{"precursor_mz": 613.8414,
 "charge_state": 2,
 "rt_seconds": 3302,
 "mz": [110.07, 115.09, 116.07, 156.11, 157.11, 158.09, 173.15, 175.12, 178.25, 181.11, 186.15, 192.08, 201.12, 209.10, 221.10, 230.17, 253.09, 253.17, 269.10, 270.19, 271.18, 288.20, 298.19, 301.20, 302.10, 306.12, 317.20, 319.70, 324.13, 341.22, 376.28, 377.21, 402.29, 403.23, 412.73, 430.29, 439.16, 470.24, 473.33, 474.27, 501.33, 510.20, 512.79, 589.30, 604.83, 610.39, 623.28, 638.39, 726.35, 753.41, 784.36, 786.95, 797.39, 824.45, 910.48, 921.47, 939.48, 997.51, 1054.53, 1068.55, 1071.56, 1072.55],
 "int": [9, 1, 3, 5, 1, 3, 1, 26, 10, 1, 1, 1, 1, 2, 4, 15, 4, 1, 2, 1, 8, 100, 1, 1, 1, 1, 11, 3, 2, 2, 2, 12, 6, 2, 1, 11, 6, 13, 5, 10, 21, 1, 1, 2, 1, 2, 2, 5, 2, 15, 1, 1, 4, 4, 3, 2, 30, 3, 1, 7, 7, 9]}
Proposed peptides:
  (tmt)-SLAHDADIR (prob. 0.99)
Modifications: a TMT 6/10/11-plex tag on the N-terminus
Backbone bonds with an ion: 8 of 8
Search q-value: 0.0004
Order not shown by the fragments: none
Labelled peaks: y1 175.12, y2 288.20, y3 403.23, y4 474.27, y5 589.30, y6 726.35, y7 797.39, y8 910.48, b1 317.20, b2 430.29, b3 501.33, b4 638.39, b4 2+ 319.70, b5 753.41, b5 2+ 377.21, b6 824.45, b6 2+ 412.73, b7 939.48, b7 2+ 470.24, y1-H2O 157.11, y1-NH3 158.09, y2-H2O 270.19, y2-NH3 271.18, b7-H2O 921.47, a2 402.29, a3 473.33, a4 610.39, p-H2O 2+ 604.83, int(AH-CO) 181.11, int(AH) 209.10, int(HD) 253.09, int(DAD) 302.10, int(AHD) 324.13, int(HDAD) 439.16, immonium H 110.07, cleaved tag 230.17

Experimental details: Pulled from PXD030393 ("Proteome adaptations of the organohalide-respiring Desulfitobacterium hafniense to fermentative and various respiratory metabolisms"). The biological source of the sample is Desulfitobacterium hafniense DCB-2. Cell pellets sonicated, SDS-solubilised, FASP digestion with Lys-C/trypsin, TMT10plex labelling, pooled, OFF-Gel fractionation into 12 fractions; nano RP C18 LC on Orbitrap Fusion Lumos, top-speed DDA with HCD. Conditions of this sample: strain: DCB-2; material: cells; extract: OFF-Gel peptide fraction; fraction: 04. The enzyme used for digestion was trypsin. The instrument was Orbitrap Fusion Lumos, and the fragmentation method was HCD.